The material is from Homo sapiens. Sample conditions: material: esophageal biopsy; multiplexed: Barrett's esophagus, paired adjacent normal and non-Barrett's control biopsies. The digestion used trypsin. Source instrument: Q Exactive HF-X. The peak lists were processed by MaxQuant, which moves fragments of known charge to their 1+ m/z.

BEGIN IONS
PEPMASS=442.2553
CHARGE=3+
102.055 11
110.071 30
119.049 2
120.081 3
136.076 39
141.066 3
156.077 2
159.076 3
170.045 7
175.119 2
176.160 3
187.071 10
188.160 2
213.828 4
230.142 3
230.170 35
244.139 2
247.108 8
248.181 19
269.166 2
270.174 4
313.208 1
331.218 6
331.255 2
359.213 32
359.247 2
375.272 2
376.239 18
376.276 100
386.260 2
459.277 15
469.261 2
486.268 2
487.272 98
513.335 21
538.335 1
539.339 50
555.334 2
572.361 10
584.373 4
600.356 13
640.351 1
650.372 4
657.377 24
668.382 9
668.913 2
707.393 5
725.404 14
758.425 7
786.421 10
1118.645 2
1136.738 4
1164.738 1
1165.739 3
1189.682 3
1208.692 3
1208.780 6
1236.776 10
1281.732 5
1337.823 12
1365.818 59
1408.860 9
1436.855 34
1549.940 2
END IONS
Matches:
1. (+229.16)-EQLGEYK(+229.16) (99%)
Error: +0.0 ppm | Matched intensity: 63% | Backbone bonds with an ion: 6 of 6 | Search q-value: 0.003 | Protein match: Albumin (ALB, P02768) | Position in protein: 420-426 | Residues the ladder does not order: none
Peak annotations:
y1 376.276
y2 539.339
y2^2+ 270.174
y3 668.382
y4 725.404
b1 359.213
b2 487.272
b3 600.356
b4 657.377
b5 786.421
y1-NH3 359.247
y3-H2O 650.372
y4-H2O 707.393
b2-H2O 469.261
b4-NH3 640.351
a1 331.218
a2 459.277
a3 572.361
a5 758.425
GE-CO internal 159.076
GE internal 187.071
imm. E 102.055
imm. Y 136.076
intact tag 230.170